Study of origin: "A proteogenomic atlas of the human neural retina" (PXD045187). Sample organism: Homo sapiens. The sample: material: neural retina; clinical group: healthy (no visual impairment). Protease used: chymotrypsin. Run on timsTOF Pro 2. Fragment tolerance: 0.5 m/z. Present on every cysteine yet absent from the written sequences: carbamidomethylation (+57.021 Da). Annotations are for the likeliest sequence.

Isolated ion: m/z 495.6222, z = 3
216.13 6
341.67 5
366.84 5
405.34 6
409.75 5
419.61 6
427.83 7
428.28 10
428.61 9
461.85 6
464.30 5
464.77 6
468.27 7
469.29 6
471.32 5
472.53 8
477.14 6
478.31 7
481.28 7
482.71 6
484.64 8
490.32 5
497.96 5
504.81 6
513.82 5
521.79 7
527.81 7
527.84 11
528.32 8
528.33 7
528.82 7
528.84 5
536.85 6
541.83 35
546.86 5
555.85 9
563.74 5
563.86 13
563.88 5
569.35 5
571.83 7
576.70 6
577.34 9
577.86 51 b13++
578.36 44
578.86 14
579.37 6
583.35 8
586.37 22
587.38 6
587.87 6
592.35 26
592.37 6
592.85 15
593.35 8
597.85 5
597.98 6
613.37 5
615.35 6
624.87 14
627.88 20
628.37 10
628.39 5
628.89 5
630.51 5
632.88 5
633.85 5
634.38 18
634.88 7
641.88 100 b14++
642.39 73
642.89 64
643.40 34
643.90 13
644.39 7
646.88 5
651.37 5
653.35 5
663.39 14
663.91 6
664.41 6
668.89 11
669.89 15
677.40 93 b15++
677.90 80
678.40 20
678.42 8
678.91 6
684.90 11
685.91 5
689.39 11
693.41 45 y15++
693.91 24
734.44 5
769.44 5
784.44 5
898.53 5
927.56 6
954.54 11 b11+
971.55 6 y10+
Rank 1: VTGAGKGIGRGTVQAL
Match probability: 99%
Next best: nothing close
Modifications: none
Monoisotopic mass: 1483.8471 Da
Precursor mass error: -1.5 ppm
Explained intensity: 23%
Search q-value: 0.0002
Organism: Homo sapiens
Measured neutral mass: 1483.845 Da